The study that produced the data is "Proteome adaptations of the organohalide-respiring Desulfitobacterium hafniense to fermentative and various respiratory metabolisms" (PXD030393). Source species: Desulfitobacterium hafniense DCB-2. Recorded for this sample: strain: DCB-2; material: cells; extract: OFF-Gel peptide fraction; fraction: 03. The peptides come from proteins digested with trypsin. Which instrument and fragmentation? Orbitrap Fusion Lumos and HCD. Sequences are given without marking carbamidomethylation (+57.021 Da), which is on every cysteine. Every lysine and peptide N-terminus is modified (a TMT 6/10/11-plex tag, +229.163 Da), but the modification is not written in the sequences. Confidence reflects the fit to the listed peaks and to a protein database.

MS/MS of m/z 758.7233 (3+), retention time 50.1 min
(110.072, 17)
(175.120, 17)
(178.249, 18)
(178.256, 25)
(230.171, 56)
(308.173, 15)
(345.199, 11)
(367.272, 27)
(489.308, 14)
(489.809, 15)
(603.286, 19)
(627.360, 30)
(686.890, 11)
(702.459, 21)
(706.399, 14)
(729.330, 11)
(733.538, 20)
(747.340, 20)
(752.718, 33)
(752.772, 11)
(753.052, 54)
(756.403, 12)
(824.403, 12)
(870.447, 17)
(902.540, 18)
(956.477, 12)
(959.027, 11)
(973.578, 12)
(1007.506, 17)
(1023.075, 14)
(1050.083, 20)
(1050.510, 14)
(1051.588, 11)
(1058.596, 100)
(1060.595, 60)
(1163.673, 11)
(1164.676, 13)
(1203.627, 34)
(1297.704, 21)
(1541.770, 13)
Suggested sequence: unknown